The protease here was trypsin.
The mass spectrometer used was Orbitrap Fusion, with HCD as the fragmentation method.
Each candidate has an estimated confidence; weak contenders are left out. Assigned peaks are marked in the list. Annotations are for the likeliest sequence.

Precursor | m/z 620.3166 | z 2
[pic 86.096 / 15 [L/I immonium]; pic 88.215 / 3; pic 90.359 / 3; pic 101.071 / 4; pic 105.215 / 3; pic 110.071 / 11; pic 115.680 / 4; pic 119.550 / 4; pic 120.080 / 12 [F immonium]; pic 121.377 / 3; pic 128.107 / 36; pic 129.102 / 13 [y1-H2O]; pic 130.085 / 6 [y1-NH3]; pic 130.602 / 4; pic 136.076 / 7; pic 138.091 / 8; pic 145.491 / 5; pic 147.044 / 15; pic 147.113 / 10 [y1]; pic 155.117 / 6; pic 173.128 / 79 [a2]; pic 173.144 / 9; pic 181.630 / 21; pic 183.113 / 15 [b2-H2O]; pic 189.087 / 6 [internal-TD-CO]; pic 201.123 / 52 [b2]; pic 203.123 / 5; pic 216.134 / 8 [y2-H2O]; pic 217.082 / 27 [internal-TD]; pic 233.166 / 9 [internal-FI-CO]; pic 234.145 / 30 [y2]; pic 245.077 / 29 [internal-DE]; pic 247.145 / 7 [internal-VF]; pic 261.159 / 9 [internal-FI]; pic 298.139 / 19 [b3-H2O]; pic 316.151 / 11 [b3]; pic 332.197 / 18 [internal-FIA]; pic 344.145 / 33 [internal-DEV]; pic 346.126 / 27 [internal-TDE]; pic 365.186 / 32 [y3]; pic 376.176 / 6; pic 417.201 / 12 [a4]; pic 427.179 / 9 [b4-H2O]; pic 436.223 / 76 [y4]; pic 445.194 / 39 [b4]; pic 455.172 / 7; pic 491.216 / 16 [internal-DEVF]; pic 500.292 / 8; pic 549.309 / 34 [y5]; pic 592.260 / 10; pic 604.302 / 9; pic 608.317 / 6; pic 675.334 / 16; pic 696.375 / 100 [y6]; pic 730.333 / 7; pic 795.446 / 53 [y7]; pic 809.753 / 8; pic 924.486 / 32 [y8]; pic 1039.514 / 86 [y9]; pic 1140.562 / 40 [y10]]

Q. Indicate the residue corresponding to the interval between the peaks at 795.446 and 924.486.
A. The residue mass of glutamate (E) is 129.043, which matches the gap of 129.040.

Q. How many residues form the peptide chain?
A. Number of residues: 11.

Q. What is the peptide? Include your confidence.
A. VTDEVFIAMSK
Match confidence: near certain, 99%

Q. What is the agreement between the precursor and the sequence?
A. The theoretical value, m/z 620.3181, yields a relative error of -2.4 ppm.

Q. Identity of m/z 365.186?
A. The signal at m/z 365.186 is annotated y3: the last 3 residues (MSK), charge 1+.

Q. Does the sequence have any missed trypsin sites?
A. It has none.